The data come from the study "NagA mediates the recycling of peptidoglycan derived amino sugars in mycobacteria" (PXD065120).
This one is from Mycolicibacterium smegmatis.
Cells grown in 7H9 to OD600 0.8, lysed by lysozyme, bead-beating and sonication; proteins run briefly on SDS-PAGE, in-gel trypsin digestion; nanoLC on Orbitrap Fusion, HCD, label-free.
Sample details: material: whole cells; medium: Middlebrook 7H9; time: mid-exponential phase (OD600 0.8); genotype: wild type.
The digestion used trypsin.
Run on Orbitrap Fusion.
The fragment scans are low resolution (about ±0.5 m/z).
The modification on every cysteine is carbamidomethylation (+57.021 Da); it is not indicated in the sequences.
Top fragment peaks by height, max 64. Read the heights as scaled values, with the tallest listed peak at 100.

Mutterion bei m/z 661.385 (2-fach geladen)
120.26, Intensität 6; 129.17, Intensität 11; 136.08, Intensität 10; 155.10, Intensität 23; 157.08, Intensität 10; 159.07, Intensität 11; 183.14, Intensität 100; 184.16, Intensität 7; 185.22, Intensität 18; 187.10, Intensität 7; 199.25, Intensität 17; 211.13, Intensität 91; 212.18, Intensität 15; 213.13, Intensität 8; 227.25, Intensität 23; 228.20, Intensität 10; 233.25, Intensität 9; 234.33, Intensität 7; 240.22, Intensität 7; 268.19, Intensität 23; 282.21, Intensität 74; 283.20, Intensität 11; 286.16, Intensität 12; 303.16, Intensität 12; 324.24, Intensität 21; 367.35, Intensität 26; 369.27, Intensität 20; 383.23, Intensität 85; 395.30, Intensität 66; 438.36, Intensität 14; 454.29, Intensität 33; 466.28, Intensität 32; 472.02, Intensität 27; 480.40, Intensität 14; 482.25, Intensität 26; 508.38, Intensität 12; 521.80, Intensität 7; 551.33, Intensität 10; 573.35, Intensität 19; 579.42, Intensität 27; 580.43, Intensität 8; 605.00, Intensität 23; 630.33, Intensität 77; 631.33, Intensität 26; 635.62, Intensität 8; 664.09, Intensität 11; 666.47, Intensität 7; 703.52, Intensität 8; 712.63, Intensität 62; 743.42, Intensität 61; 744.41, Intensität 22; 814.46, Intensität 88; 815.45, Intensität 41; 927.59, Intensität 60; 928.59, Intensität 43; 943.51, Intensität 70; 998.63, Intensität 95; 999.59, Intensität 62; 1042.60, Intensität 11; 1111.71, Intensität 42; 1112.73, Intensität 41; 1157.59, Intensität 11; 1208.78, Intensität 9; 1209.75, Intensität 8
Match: LPIALALGWPDR
How sure: firm, 99%
Modifications: none
Chemical formula: C63H100N16O15
Theoretical neutral mass: 1320.7554 Da
Bonds covered: 8 of 11
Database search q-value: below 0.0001
From protein: 1-deoxy-D-xylulose 5-phosphate reductoisomerase (dxr, A0QVH7)
Position in protein: 269-280
Taxon: Mycolicibacterium smegmatis
Neutral mass: 1320.755 Da
Residues whose order the peaks leave open: W9-R12
Identified fragments:
573.35 → y4
630.33 → y5
743.42 → y6
814.46 → y7
927.59 → y8
998.63 → y9
1111.71 → y10
1208.78 → y11
605.00 → y11^2+
211.13 → b2
324.24 → b3
395.30 → b4
508.38 → b5
579.42 → b6
157.08 → y1-H2O
369.27 → y3-H2O
183.14 → a2
367.35 → a4
480.40 → a5
159.07 → immonium W
580.43 → b6 iso1
631.33 → y5 iso1
744.41 → y6 iso1
815.45 → y7 iso1
928.59 → y8 iso1
999.59 → y9 iso1
1209.75 → y11 iso1